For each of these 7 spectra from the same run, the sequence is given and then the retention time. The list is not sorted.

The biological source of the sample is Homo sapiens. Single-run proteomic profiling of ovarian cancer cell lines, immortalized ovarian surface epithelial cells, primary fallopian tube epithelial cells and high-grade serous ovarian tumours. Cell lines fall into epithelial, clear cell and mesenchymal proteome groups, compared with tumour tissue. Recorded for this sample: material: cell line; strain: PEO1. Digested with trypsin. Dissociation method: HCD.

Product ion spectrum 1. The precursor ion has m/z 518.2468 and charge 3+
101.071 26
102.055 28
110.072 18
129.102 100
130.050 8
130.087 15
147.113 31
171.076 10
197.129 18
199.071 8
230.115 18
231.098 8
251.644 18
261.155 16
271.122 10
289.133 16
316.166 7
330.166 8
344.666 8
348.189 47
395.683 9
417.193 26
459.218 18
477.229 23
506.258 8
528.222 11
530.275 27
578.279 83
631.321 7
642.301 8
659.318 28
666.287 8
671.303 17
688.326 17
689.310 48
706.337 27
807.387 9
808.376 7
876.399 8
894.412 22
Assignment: C(cam)KQLESTQTESNK (confidence 99%)
Fragment annotation: 101.07 -> immonium Q, 102.06 -> immonium E, 129.10 -> y1-H2O, 130.09 -> y1-NH3, 147.11 -> y1, 230.12 -> y4-H2O^2, 231.10 -> int(TE), 261.16 -> y2, 271.12 -> b2-H2O, 289.13 -> b2, 330.17 -> b5^2, 344.67 -> y6-H2O^2, 348.19 -> y3, 395.68 -> y7-NH3^2, 417.19 -> b3, 459.22 -> y4-H2O, 477.23 -> y4, 530.28 -> b4, 578.28 -> y5, 631.32 -> a5, 642.30 -> b5-NH3, 659.32 -> b5, 688.33 -> y6-H2O, 689.31 -> y6-NH3, 706.34 -> y6, 807.39 -> y7, 876.40 -> y8-H2O, 894.41 -> y8
Recorded at 32.4 min

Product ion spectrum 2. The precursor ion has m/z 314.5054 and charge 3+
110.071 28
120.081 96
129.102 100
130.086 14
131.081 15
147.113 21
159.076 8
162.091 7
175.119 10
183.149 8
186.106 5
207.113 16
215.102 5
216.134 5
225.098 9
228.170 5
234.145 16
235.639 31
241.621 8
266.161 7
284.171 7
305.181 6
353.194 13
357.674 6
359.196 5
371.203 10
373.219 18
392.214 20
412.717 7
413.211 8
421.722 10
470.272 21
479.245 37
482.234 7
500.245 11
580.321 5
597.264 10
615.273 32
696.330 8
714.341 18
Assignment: VKVDESHK (confidence 99%)
Fragment annotation: 110.07 -> immonium H, 129.10 -> y1-H2O, 130.09 -> y1-NH3, 147.11 -> y1, 186.11 -> y3^2, 228.17 -> b2, 241.62 -> y4-H2O^2, 266.16 -> y2-H2O, 284.17 -> y2, 353.19 -> y3-H2O, 357.67 -> y6^2, 371.20 -> y3, 412.72 -> y7-H2O^2, 413.21 -> y7-NH3^2, 421.72 -> y7^2, 482.23 -> y4-H2O, 500.25 -> y4, 597.26 -> y5-H2O, 615.27 -> y5, 696.33 -> y6-H2O, 714.34 -> y6
Recorded at 19.4 min

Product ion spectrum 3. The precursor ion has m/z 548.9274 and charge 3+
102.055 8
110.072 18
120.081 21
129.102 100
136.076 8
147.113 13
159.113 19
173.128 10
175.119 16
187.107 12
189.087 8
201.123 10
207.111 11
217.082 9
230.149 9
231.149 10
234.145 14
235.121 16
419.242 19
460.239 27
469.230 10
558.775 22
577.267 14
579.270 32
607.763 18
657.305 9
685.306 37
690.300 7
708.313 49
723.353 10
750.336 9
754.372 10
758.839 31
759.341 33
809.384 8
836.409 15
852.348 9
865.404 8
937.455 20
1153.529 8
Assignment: KFSESETKEC(cam)PFR (confidence 99%)
Fragment annotation: 102.06 -> immonium E, 120.08 -> immonium F, 175.12 -> y1, 189.09 -> int(SE-CO), 217.08 -> int(SE), 230.15 -> int(TK), 419.24 -> y3, 469.23 -> b8^2, 577.27 -> y9^2, 579.27 -> b5, 685.31 -> y11^2, 690.30 -> b6-H2O, 708.31 -> b6, 750.34 -> y12-NH3^2, 758.84 -> y12^2, 759.34 -> y12^2 M+1, 836.41 -> y6, 937.46 -> b8, 1153.53 -> y9
Recorded at 89.4 min

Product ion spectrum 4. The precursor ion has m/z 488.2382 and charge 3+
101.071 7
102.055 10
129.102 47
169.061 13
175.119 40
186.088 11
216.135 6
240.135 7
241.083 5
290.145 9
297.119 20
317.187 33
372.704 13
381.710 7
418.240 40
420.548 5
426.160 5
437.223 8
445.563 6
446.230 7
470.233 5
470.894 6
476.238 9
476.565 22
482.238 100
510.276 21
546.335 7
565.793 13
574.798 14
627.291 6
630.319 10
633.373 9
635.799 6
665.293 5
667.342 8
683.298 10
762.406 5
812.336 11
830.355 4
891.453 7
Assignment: EGQEKEESKKDR (confidence 90%)
Fragment annotation: 101.07 -> immonium Q, 102.06 -> a1, 169.06 -> b2-H2O, 175.12 -> y1, 186.09 -> int(GQ), 216.14 -> int(SK), 290.15 -> y2, 297.12 -> b3-H2O, 317.19 -> y5^2, 372.70 -> y6-H2O^2, 381.71 -> y6^2, 418.24 -> y3, 426.16 -> b4-H2O, 437.22 -> y7-H2O^2, 446.23 -> y7^2, 482.24 -> precursor-H2O^3, 510.28 -> y8^2, 546.34 -> y4, 565.79 -> y9-H2O^2, 574.80 -> y9^2, 630.32 -> y10-NH3^2, 633.37 -> y5, 635.80 -> b11-H2O^2, 667.34 -> y11^2, 683.30 -> b6-H2O, 762.41 -> y6, 812.34 -> b7-H2O, 830.36 -> b7, 891.45 -> y7
Recorded at 9.2 min

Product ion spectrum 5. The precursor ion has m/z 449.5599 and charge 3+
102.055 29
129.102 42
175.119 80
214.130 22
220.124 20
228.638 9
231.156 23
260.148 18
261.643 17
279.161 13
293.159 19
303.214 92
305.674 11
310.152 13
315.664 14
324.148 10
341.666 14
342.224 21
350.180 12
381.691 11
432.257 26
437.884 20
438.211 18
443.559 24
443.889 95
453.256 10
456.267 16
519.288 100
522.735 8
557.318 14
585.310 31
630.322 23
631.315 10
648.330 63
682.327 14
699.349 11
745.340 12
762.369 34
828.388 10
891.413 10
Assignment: RGKNENESEKR (confidence 90%)
Fragment annotation: 102.06 -> immonium E, 175.12 -> y1, 214.13 -> b2, 220.12 -> b4-NH3^2, 228.64 -> b4^2, 260.15 -> y4^2, 293.16 -> b5^2, 303.21 -> y2, 315.66 -> y5-H2O^2, 341.67 -> b6-NH3^2, 342.22 -> b3, 350.18 -> b6^2, 381.69 -> y6^2, 432.26 -> y3, 443.56 -> precursor-H2O^3, 443.89 -> precursor-NH3^3, 456.27 -> b4, 519.29 -> y4, 522.74 -> b9^2, 557.32 -> a5, 585.31 -> b5, 630.32 -> y5-H2O, 648.33 -> y5, 682.33 -> b6-NH3, 699.35 -> b6, 745.34 -> y6-NH3, 762.37 -> y6, 828.39 -> b7, 891.41 -> y7
Recorded at 8.9 min

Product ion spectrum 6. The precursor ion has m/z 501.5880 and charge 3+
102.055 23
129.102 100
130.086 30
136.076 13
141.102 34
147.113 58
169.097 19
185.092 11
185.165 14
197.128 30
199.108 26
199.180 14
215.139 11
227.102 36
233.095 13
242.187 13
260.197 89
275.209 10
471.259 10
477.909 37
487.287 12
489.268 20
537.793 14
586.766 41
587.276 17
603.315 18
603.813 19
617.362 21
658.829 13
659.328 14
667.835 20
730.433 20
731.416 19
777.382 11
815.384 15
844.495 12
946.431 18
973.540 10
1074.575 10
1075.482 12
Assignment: APEMTNELKNDLK (confidence 99%)
Fragment annotation: 102.06 -> immonium E, 129.10 -> y1-H2O, 130.09 -> y1-NH3, 141.10 -> a2, 147.11 -> y1, 169.10 -> b2, 199.11 -> int(PE-CO), 227.10 -> int(PE), 233.10 -> int(MT), 242.19 -> y2-H2O, 260.20 -> y2, 471.26 -> y4-H2O, 477.91 -> y12^3, 489.27 -> y4, 537.79 -> y9^2, 603.32 -> y10^2, 603.81 -> y10^2 M+1, 617.36 -> y5, 658.83 -> y11-H2O^2, 659.33 -> y11-NH3^2, 667.84 -> y11^2, 973.54 -> y8, 1074.58 -> y9
Recorded at 123.2 min

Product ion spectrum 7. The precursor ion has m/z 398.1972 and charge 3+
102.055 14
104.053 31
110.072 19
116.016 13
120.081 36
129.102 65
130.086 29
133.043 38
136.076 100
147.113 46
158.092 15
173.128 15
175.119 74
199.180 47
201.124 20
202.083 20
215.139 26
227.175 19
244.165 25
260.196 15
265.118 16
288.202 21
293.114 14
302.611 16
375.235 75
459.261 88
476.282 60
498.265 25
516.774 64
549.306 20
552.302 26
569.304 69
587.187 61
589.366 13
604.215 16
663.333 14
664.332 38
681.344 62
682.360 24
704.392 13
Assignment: C(cam)DGRDLTSLR (confidence 99%)
Fragment annotation: 133.04 -> a1, 158.09 -> y1-NH3, 175.12 -> y1, 288.20 -> y2, 302.61 -> b5^2, 375.24 -> y3, 459.26 -> y8^2, 476.28 -> y4, 516.77 -> y9^2, 587.19 -> b5-NH3, 589.37 -> y5, 604.22 -> b5, 704.39 -> y6
Recorded at 91.5 min